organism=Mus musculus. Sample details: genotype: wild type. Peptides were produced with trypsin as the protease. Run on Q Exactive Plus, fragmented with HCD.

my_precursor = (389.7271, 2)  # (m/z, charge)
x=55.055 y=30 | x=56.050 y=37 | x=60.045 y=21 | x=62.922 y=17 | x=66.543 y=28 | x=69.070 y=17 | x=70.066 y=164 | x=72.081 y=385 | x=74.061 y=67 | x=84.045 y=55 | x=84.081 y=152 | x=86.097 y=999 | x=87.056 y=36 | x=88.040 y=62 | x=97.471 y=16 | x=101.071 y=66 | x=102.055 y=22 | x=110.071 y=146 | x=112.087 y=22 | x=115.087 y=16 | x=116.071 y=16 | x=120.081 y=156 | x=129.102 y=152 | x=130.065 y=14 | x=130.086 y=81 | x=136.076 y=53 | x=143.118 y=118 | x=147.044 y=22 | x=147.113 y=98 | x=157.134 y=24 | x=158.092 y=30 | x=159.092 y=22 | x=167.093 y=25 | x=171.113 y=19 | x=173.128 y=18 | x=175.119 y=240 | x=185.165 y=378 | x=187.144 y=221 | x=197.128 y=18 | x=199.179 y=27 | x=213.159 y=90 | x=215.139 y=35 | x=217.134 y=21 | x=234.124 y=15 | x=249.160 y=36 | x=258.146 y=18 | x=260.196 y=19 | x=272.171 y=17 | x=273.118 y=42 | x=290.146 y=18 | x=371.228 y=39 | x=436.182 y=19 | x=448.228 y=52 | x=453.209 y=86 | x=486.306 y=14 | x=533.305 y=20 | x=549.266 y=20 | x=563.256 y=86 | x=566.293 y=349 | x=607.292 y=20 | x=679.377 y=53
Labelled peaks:
147.113	y1 +K
566.293	y5
679.377	y6 +L
213.159	b2 +VL
371.228	b4 +GT
129.102	y1-H2O
130.086	y1-NH3
549.266	y5-NH3
185.165	a2
143.118	int(LG-CO)
171.113	int(LG)
273.118	int(GTN)
72.081	imm V
74.061	imm T
84.081	imm K-NH3
86.097	imm L/I
87.056	imm N
120.081	imm F
Matches:
1. VLGTNFK: 90%
PTMs: none
Precursor mass error: +1.5 ppm
Cleavages seen: 4 of 6
Source protein: LCN6 isoform beta (Lcn6, G8XSM1)
Position in protein: 110-116
Species: Mus musculus
Measured neutral mass: 777.440 Da